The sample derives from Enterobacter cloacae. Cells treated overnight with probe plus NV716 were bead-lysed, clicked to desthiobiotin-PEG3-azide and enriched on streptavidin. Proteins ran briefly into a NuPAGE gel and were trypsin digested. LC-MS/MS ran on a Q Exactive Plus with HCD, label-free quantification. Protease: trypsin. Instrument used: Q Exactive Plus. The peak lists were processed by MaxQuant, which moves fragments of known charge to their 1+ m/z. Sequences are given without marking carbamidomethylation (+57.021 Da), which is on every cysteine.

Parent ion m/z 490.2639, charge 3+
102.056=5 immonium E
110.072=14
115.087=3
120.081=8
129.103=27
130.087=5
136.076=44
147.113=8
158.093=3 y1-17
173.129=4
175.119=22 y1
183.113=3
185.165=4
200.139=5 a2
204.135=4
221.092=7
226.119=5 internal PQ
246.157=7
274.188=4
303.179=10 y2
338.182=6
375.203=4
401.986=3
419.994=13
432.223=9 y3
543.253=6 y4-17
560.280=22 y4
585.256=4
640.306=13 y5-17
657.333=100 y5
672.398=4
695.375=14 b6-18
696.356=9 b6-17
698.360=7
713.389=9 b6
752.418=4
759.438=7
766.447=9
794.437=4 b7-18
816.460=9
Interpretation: QVKIEDVPQEQR, probability 0.99
Molecular formula: C62H105N19O22
Monoisotopic mass: 1467.7682 Da
Matched intensity: 53%
Measured neutral mass: 1467.770 Da